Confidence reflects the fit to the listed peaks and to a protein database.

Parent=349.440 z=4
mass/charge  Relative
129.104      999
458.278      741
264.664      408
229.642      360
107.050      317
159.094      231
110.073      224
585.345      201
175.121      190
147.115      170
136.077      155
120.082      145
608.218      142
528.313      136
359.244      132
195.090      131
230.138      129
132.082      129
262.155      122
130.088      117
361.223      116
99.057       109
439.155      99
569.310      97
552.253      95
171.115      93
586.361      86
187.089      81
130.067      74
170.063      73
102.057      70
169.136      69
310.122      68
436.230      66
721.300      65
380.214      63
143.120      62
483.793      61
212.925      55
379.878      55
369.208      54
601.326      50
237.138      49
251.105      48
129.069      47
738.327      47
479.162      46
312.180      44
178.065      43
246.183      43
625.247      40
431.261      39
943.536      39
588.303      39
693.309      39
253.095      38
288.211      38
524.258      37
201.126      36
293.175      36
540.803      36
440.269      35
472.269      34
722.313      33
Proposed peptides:
#1 AWGHDELKPVSR - 99%
Molecular formula: C62H95N19O18
From protein: Endoplasmic reticulum mannosyl-oligosaccharide 1,2-alpha-mannosidase (MAN1B1, Q9UKM7)
Observed mass: 1393.731 Da
Peptide ends: one end was not made by the enzyme
Peaks accounted for:
- 102.057: Imm-E
- 110.073: Imm-H
- 159.094: Imm-W
- 175.121: y1
- 229.642: y4^2
- 262.155: y2
- 361.223: y3
- 379.878: y10^3
- 380.214: y10^3 iso1
- 440.269: y4-18
- 458.278: y4
- 472.269: y8^2
- 540.803: y9^2
- 569.310: y10^2
- 943.536: y8

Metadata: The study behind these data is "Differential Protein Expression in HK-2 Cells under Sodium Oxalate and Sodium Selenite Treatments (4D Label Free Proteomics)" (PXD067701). The sample under study is from Homo sapiens. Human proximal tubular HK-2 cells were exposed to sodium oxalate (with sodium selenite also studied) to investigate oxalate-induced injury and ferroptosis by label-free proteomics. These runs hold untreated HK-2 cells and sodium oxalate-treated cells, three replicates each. Urea lysis, FASP trypsin digestion; nanoLC (EASY nLC 1200, 30 cm C18, 150 min gradient) on Q Exactive HF-X, data-dependent acquisition, HCD top 60. Recorded for this sample: strain: HK-2; material: cells. The proteins had been digested by trypsin. Acquired with HCD fragmentation.